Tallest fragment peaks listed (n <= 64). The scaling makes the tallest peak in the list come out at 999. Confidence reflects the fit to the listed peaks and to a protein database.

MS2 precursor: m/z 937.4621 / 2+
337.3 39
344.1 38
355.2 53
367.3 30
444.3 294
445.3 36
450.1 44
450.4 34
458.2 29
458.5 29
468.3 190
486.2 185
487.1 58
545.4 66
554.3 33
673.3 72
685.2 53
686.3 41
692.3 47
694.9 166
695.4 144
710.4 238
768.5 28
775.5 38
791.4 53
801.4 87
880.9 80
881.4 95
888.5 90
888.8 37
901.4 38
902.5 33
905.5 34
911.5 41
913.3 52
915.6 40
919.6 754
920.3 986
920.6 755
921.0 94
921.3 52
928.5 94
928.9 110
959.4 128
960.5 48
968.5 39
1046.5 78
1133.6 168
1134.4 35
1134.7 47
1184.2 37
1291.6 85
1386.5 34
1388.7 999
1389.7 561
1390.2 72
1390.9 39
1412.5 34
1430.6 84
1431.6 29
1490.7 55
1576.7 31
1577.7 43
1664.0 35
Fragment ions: [(444.3, "y4"), (545.4, "y5 +T"), (673.3, "y6 +Q"), (801.4, "y7 +Q"), (888.5, "y8 +S"), (959.4, "y9 +A"), (1046.5, "y10 +S"), (1133.6, "y11 +S"), (1291.6, "y13 +GT"), (1388.7, "y14 +P"), (694.9, "y14^2"), (1576.7, "y16 +ST"), (881.4, "y18^2 +PS"), (486.2, "b5"), (915.6, "b10"), (1430.6, "b15"), (468.3, "b5-H2O"), (968.5, "b11-H2O"), (458.2, "a5"), (928.5, "prec-H2O^2"), (445.3, "y4+i"), (487.1, "b5+i"), (960.5, "y9+i"), (1389.7, "y14+i"), (1431.6, "b15+i")]
Best hit: LPSSTPGTSSASQQTPATR (confident, 99%)
PTMs: none
Bonds covered: 12 of 18
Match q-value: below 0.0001
From protein: Peptidase S59 domain-containing protein (AB1Y20_002790, A0AB34JCT1)
Residues: 750-768
Organism: Prymnesium parvum
Observed mass: 1872.910 Da
Residues the ladder does not order: P2-S3, S4-T5, G7-T8, P16-R19

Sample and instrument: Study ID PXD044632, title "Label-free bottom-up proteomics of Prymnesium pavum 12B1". The sample under study is from Prymnesium parvum. Recorded for this sample: strain: 12B1; material: lyophilized cell pellet; extract: tryptic peptides (urea/SDS lysate). The protease here was trypsin. Precursors were fragmented using CID; instrument: Orbitrap Fusion. Fragment m/z values are accurate only to about 0.5.